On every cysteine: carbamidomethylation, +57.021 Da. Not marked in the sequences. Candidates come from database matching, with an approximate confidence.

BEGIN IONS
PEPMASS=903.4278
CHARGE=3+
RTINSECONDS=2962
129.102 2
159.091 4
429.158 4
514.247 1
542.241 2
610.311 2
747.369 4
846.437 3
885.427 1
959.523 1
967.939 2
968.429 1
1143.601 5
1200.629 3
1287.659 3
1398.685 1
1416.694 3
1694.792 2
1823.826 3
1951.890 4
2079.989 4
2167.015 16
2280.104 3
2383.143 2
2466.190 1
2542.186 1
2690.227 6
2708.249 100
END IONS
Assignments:
159.091 immonium W
429.158 b3
514.247 a4
542.241 b4
610.311 y4
747.369 y5
846.437 y6
885.427 b7
959.523 y7
967.939 y16-NH3 2+
1143.601 y9
1200.629 y10
1287.659 y11
1398.685 y12-H2O
1416.694 y12
1694.792 y14
1823.826 y15
1951.890 y16
2079.989 y17
2167.015 y18
2280.104 y19
2383.143 b20
2466.190 y20
2708.249 precursor
Shortlist:
  (-17.03)-QMWISKQEYDESGPSIVHRKCF, very high, 99%
Modified residues: cyclisation to pyroglutamate on the N-terminus | Molecular formula: C120H178N32O36S2 | Monoisotopic mass: 2707.2523 Da | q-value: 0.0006 | Observed mass: 2707.262 Da | Residues the ladder does not order: Q1-M2, Y9-D10, P14-S15, R19-K20, C21-F22

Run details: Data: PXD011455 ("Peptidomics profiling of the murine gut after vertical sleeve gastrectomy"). The specimen is from Mus musculus. A protease was not used on the sample before the peptides were measured. Instrument used: Q Exactive.